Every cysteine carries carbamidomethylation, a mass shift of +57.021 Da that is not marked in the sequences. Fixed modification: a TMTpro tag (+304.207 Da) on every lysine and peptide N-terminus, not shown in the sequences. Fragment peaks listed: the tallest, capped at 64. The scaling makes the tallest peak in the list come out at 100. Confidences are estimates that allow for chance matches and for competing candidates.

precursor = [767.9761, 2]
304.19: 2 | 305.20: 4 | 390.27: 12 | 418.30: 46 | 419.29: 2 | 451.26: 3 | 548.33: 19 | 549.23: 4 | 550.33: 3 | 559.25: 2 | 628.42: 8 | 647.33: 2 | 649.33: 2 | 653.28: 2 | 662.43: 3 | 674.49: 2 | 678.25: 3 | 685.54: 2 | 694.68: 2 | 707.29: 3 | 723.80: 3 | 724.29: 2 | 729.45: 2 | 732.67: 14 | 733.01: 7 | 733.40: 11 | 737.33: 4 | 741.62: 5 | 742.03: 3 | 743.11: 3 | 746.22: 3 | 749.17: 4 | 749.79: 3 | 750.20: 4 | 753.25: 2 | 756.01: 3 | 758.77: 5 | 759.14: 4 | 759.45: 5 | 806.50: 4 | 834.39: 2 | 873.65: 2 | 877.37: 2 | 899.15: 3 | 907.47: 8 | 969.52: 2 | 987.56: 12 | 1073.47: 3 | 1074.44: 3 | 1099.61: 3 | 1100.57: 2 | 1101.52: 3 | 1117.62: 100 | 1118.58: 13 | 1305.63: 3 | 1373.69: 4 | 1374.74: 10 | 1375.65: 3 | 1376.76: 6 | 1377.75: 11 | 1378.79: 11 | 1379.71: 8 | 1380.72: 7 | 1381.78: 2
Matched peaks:
y1 +K: 451.26
y2 +P: 548.33
y3 +N: 662.43
y5 +GS: 806.50
y6 +T: 907.47
y8 +PI: 1117.62
b1 +I: 418.30
b3 +PI: 628.42
b4 +T: 729.45
b7 +GSN: 987.56
y8-H2O: 1099.61
b7-H2O: 969.52
a1: 390.27
prec-H2O++: 759.14
b1 M+1: 419.29
y2 M+1: 549.23
y8 M+1: 1118.58
Best match: IPITGSNPK [99%]
Calculated monoisotopic mass: 1533.9376 Da
Explained intensity: 56%
Bonds covered: 6 of 8
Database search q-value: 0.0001
Neutral mass: 1533.938 Da
Residues whose order the peaks leave open: P2-I3, G5-S6

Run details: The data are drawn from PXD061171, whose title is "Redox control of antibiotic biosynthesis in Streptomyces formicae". Species: Streptomyces formicae. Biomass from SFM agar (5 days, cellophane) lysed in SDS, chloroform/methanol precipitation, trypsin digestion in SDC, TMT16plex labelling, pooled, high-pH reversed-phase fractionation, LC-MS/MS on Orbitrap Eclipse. Sample details: material: whole-cell biomass; medium: SFM agar; time: 5 days growth. The protease here was trypsin. Which instrument and fragmentation? Orbitrap Eclipse and CID. Fragments were measured at unit resolution, so match them within 0.5 m/z.